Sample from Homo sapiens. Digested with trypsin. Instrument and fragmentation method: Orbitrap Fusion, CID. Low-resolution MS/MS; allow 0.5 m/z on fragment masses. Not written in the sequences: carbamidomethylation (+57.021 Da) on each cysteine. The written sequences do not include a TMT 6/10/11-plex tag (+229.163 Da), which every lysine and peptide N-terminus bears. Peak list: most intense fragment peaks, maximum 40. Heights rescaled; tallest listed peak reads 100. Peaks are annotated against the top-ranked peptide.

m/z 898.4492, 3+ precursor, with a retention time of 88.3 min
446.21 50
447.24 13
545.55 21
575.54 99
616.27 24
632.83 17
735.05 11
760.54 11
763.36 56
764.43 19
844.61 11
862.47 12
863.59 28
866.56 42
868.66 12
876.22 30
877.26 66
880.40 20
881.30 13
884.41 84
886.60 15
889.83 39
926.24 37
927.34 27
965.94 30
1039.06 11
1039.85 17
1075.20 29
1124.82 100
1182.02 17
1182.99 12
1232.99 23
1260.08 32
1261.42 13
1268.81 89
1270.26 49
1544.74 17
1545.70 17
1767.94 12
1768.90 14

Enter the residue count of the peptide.
18 residues.

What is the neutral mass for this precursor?
The neutral mass is 2692.326 Da, from (m/z − 1.00728) × 3.

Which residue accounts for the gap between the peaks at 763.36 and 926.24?
That is a gap of 162.88, so it matches tyrosine (Y) (residue mass 163.06).

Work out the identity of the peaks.
760.54 y4 | 575.54 y7(2+) +CQT | 632.83 y8(2+) +D | 1767.94 y12 | 884.41 y12(2+) | 965.94 y13(2+) +Y | 1039.85 y14(2+) +F | 1075.20 y15(2+) +A | 1124.82 y16(2+) +V | 1182.02 y17(2+) +D | 446.21 b2 +TD | 616.27 b4 +VA | 763.36 b5 +F | 926.24 b6 +Y | 1544.74 b11 | 1260.08 b17(2+) | 447.24 b2 isotope | 764.43 b5 isotope | 927.34 b6 isotope | 1545.70 b11 isotope | 1768.90 y12 isotope

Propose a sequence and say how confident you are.
TDVAFYPNYEDCQTVEKR
ID confidence: 0.99

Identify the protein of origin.
Trafficking protein particle complex subunit 9 (TRAPPC9, Q96Q05), residues 130 to 147.

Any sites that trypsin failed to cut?
Missed cleavage count: 1; located after K17.

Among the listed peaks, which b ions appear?
b2, b4, b5, b6, b11 and b17.

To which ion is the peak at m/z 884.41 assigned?
The peak at m/z 884.41 is assigned to y12(2+), which represents the last 12 residues (PNYEDCQTVEKR), charge 2+.